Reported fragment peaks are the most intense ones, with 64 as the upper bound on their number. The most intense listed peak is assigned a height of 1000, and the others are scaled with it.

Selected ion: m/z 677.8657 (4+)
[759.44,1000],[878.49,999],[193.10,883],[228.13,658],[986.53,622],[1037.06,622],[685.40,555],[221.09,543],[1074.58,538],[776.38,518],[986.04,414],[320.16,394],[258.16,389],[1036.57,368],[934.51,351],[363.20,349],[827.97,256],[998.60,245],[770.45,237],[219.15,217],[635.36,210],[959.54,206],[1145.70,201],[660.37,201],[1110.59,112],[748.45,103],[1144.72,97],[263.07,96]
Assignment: GLGYVFTSQTDTEVIVHLIHHTLK
Match confidence: 85%
Other candidates: none close
Modified residues: none
Molecular formula: C124H194N32O36
Calculated monoisotopic mass: 2707.4334 Da
Backbone bonds with an ion: 9 of 23
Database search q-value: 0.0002
From protein: Glutamine--fructose-6-phosphate aminotransferase [isomerizing] (glmS, Q88BX8)
Position in protein: 115-138
Neutral mass: 2707.434 Da
Explained peaks: 228.13 is b3+, 320.16 is internal GYV, 635.36 is y5+, 748.45 is y6+, 770.45 is y13++, 827.97 is y14++, 878.49 is y15++, 986.04 is y17++, 998.60 is y8+, 1036.57 is y18++

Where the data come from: Sample: Pseudomonas putida KT2440. Recorded for this sample: strain: PaW85 (KT2440 isogenic); material: whole cells; genotype: rluA deletion; medium: M9 glucose + casamino acids; time: mid-log phase. Digest: trypsin. Instrument used: LTQ Orbitrap XL.